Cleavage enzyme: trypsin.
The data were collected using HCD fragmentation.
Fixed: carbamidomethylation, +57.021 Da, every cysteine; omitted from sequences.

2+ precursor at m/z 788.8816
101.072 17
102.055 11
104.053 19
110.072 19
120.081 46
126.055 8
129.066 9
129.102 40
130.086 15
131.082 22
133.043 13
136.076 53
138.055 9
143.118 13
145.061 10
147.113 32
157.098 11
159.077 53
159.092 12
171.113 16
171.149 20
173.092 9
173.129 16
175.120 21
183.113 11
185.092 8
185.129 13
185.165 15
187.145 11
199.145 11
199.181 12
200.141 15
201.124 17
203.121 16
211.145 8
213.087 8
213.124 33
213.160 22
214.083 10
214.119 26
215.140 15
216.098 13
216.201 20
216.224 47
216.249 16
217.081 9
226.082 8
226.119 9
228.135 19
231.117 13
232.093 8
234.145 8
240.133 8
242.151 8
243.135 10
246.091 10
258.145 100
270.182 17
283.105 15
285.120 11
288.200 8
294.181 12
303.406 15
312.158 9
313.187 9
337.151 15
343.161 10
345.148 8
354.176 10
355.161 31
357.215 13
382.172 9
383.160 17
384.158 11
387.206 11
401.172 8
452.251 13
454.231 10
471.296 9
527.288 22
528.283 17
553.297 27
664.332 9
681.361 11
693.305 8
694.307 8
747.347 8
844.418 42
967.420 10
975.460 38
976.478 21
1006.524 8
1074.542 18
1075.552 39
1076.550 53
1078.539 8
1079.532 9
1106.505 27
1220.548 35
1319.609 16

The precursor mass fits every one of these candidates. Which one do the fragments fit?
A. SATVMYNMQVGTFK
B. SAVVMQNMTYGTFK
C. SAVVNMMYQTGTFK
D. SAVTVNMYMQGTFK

SAVVNMMYQTGTFK, listed as C. How many b and y ions match? 4 for A, 8 for B, 13 for C and 6 for D.

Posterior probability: 99%
Peaks accounted for: [(101.07, "Imm-Q"), (104.05, "Imm-M"), (120.08, "Imm-F"), (129.10, "y1-H2O"), (130.09, "y1-NH3"), (131.08, "a2"), (136.08, "Imm-Y"), (147.11, "y1"), (159.08, "b2"), (240.13, "b3-H2O"), (258.15, "b3"), (270.18, "internal-AVV"), (294.18, "y2"), (313.19, "internal-VVN"), (357.22, "b4"), (452.25, "y4"), (454.23, "b5-NH3"), (553.30, "y5"), (664.33, "y6-NH3"), (681.36, "y6"), (844.42, "y7"), (975.46, "y8"), (1106.51, "y9"), (1220.55, "y10"), (1319.61, "y11")]